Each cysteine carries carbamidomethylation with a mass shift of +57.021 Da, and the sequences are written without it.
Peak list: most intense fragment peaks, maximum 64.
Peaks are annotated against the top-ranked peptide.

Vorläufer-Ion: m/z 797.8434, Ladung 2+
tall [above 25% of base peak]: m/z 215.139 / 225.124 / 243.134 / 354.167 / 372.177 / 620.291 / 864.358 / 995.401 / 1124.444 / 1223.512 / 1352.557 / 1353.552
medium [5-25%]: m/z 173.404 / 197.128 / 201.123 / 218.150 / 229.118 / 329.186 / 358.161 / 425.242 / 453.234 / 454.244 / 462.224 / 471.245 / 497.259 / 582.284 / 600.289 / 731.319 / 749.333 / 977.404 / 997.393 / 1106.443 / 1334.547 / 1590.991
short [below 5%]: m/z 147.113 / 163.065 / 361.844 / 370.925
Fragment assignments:
147.113: y1
218.150: y2
462.224: y4
620.291: y6
749.333: y7
864.358: y8
995.401: y9
1124.444: y10
1223.512: y11
1352.557: y12
243.134: b2
372.177: b3
471.245: b4
600.289: b5
201.123: y2-NH3
1106.443: y10-H2O
1334.547: y12-H2O
225.124: b2-H2O
354.167: b3-H2O
453.234: b4-H2O
582.284: b5-H2O
215.139: a2
229.118: int(EV)
358.161: int(EVE)
1353.552: y12 iso1
Leading candidate: EIEVEMDEGTDQ[Deamidated]AK [probable]
Error: +0.4 ppm
Intensity explained: 87%
Neutral mass: 1593.672 Da
Order not shown by the fragments: E1-I2, G9-T10, D11-Q12

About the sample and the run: The material is from Ferrimicrobium acidiphilum DSM 19497. Conditions of this sample: strain: DSM 19497; material: cells. The sample was digested using trypsin. These are HCD spectra acquired on Orbitrap Fusion.